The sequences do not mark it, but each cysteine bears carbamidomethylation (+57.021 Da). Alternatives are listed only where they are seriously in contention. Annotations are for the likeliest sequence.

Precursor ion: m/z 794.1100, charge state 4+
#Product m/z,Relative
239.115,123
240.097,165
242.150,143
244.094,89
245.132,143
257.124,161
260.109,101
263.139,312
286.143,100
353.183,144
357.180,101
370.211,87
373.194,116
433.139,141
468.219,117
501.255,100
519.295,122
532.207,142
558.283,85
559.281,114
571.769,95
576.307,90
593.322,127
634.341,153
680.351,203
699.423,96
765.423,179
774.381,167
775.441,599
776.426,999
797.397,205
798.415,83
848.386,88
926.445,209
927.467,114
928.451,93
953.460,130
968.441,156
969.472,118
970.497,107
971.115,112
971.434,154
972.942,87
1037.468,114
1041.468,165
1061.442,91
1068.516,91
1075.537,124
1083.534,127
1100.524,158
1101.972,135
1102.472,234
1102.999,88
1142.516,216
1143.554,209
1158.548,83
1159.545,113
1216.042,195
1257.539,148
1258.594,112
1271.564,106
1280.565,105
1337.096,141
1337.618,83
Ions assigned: 634.341 -> y5 | 797.397 -> y6 +Y | 926.445 -> y7 +E | 1041.468 -> y8 +D | 1142.516 -> y9 +T | 571.769 -> y9^2 | 1257.539 -> y10 +D | 972.942 -> y15^2 | 1037.468 -> y16^2 +E | 1101.972 -> y17^2 +E | 1216.042 -> y19^2 +DL | 1280.565 -> y20^2 +Q(deam) | 1337.096 -> y21^2 +L | 245.132 -> b2 +LM | 373.194 -> b3 +Q | 501.255 -> b4 +Q | 1100.524 -> b9 | 1271.564 -> y20-18^2 | 953.460 -> b8-18 | 370.211 -> int. QQL | 532.207 -> int. LEEC | 1102.472 -> y17^2 isotope
Plausible peptides:
1) LMQQLQ(deam)DLEECREELDTDEYEETKK, probability 0.60
2) LMQQLQDLEECREELDTDEYEETKK at M+1, probability 0.35
Source protein: Protein LZIC (LZIC, Q8WZA0); Location: 23-47

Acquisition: Sample organism: Homo sapiens. The peptides come from proteins digested with trypsin. Method used for fragmentation: HCD.